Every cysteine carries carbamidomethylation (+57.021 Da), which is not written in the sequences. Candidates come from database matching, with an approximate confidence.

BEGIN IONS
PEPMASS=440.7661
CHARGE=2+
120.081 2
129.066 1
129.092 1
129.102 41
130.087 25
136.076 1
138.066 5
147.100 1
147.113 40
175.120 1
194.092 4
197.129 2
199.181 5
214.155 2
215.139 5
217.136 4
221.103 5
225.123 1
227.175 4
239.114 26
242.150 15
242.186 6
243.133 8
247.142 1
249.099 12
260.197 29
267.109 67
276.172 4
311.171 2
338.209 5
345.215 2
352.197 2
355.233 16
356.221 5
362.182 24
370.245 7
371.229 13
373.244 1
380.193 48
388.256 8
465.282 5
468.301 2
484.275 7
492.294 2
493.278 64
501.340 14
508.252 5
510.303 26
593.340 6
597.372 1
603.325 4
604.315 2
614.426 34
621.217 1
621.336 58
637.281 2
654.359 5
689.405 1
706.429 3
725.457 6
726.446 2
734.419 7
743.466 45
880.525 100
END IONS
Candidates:
* HEILQLK (confidence 99%)
Chemical formula: C40H69N11O11
Monoisotopic mass: 879.5178 Da
Mass error: -0.2 ppm
Intensity explained: 89%
Bonds covered: 6 of 6
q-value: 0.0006
Taxon: Trichoplusia ni
Neutral mass: 879.518 Da
Order taken from the database: none
Peak identities: 129.10 y1-H2O, 130.09 y1-NH3, 147.11 y1, 199.18 int(IL-CO), 214.16 int(LQ-CO), 215.14 int(EI-CO), 225.12 int(EI-H2O), 227.18 int(IL), 239.11 a2, 242.15 int(LQ), 242.19 y2-H2O, 243.13 int(EI), 247.14 b4++, 249.10 b2-H2O, 260.20 y2, 267.11 b2, 311.17 b5++, 352.20 a3, 355.23 int(ILQ), 362.18 b3-H2O, 370.25 y3-H2O, 371.23 y3-NH3, 380.19 b3, 388.26 y3, 465.28 a4, 484.28 int(EILQ), 493.28 b4, 501.34 y4, 593.34 a5, 603.33 b5-H2O, 604.32 b5-NH3, 614.43 y5, 621.34 b5, 706.43 a6, 725.46 y6-H2O, 726.45 y6-NH3, 734.42 b6, 743.47 y6, 880.53 precursor

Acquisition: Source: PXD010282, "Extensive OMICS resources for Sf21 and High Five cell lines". The study covers Spodoptera frugiperda and Trichoplusia ni. Sample conditions: strain: High Five; material: cells; extract: tryptic peptides, high pH reversed-phase prefractionated; method: MaxQuant Andromeda peak list, HCD FTMS. Proteins were cut into peptides with trypsin. Fragment peaks have been charge-reduced to 1+ wherever their charge could be determined.